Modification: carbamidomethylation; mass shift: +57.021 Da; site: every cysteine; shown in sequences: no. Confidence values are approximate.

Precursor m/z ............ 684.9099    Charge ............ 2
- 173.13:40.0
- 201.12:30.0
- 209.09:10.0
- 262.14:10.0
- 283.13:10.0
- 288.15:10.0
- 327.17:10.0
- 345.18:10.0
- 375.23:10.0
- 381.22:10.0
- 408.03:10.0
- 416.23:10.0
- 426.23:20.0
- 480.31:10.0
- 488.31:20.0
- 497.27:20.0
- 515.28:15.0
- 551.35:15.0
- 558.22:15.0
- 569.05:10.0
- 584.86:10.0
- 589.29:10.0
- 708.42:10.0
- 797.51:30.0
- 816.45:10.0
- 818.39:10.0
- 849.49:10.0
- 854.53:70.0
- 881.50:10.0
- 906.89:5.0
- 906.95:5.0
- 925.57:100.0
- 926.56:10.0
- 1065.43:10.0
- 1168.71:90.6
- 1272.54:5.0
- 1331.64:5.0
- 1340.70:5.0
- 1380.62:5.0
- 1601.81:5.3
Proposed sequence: TVSGVAGPLVILDK
ID confidence: 0.99
Mass error: +2.1 ppm | Share of listed intensity explained: 71% | Cleavages seen: 9 of 13 | Neutral mass: 1367.805 Da
Annotated peaks: a2 = 173.13, b2 = 201.12, y2 = 262.14, b3 = 288.15, b4-H2O = 327.17, b4 = 345.18, y3 = 375.23, b5-H2O = 426.23, y4 = 488.31, b6-H2O = 497.27, b6 = 515.28, y12++ = 584.86, y7 = 797.51, y8 = 854.53, b10 = 881.50, y9 = 925.57, y12 = 1168.71

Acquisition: The material is from Arabidopsis thaliana. The study examines how the Raf-like kinases Raf36 and Raf22, which act downstream of SnRK2 kinases, shape abscisic acid (ABA) signalling in Arabidopsis. Phosphoproteomes of wild-type and raf22raf36-1 double mutant plants were compared to find proteins phosphorylated downstream of these kinases. Digestion of the proteins employed trypsin. Data were collected on TripleTOF 5600.